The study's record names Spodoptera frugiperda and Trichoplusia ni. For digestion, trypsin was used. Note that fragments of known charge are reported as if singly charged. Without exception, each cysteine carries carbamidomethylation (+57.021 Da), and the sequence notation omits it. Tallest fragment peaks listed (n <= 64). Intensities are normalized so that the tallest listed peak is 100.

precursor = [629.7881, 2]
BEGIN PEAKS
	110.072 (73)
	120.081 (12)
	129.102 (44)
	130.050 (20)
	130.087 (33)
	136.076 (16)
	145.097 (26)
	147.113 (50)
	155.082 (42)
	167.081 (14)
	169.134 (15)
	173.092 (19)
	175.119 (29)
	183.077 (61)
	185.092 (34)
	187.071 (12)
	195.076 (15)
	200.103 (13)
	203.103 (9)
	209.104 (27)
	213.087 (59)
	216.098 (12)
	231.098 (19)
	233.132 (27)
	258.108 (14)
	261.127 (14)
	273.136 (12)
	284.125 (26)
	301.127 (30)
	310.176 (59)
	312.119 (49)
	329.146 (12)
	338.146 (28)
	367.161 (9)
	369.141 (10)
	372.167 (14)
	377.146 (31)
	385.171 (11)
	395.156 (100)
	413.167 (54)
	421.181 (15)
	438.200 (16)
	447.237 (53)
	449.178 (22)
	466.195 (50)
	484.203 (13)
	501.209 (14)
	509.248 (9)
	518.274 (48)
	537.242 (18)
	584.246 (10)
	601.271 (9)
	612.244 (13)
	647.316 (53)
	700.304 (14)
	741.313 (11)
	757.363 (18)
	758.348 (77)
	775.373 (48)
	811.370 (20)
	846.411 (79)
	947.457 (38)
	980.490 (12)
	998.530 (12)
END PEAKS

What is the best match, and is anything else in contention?
[Gln->pyro-Glu]-QAETAQEAHYK (99%)

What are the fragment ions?
110.072,H immonium
129.102,y1-H2O
130.087,y1-NH3
136.076,Y immonium
145.097,internal TA-CO
147.113,y1
155.082,a2
173.092,internal TA
183.077,b2
200.103,internal AQ
203.103,internal ET-CO
209.104,internal AH
213.087,internal ET-H2O
231.098,internal ET
258.108,internal QE
273.136,internal HY-CO
284.125,a3
301.127,internal HY
310.176,y2
312.119,b3
329.146,internal AQE
338.146,internal EAH
372.167,internal AHY
385.171,a4
395.156,b4-H2O
413.167,b4
447.237,y3
466.195,b5-H2O
484.203,b5
501.209,internal EAHY
518.274,y4
647.316,y5
741.313,b7
757.363,y6-H2O
758.348,y6-NH3
775.373,y6
846.411,y7
947.457,y8

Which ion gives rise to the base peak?
m/z 395.156, ion b4-H2O, the first 4 residues (QAET), charge 1+ after loss of water.

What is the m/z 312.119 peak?
The ion b3 gives the peak at m/z 312.119; it corresponds to the first 3 residues (QAE), charge 1+.